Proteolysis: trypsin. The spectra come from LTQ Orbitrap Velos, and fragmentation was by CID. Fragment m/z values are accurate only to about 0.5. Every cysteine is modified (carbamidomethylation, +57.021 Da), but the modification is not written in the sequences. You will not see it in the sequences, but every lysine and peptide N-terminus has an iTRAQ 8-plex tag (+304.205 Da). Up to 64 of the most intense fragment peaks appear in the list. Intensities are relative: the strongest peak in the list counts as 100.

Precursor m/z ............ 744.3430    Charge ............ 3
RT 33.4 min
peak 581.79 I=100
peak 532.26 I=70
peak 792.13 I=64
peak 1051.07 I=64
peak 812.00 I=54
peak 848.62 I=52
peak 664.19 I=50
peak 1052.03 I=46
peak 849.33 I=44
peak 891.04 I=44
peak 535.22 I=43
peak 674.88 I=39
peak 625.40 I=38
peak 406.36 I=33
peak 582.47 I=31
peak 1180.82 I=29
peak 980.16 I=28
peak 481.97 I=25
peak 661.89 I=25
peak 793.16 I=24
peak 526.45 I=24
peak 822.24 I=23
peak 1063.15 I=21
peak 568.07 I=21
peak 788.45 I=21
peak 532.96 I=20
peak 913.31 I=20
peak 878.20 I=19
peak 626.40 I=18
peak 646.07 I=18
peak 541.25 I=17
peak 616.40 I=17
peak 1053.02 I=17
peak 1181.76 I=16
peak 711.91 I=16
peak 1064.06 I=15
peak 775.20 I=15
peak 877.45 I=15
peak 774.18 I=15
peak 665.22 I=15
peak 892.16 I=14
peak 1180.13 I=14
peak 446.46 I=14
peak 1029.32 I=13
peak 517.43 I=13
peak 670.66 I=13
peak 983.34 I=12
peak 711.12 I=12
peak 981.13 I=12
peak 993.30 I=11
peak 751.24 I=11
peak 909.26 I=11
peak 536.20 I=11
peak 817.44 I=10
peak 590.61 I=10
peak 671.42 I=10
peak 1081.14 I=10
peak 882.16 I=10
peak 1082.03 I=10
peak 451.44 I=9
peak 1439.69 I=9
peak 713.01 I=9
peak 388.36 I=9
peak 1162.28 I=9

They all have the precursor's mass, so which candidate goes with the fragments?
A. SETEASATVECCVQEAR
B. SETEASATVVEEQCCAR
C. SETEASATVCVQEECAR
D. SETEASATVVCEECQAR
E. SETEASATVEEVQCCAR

The peptide is SETEASATVCVQEECAR (C). In terms of matched b and y ions, the counts are 10 for A, 11 for B, 17 for C, 12 for D and 12 for E.

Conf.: 99%
Annotation:
ion	m/z
y4	535.22
y5	664.19
y6	792.13
y7	891.04
y8	1051.07
y8++	526.45
b4	751.24
b5	822.24
b6	909.26
b7	980.16
b8++	541.25
b9++	590.61
b10++	670.66
b11	1439.69
b13++	848.62
b14++	913.31
b15++	993.30
b16++	1029.32
y5-H2O	646.07
y6-H2O	774.18
b8-H2O++	532.26
b9-H2O++	581.79
y11++ or b10-H2O++	661.89
y6-NH3 or b12-H2O++	775.20
y4 M+1	536.20
y5 M+1	665.22
y6 M+1	793.16
y7 M+1	892.16
b7 M+1	981.13
y8 M+1	1052.03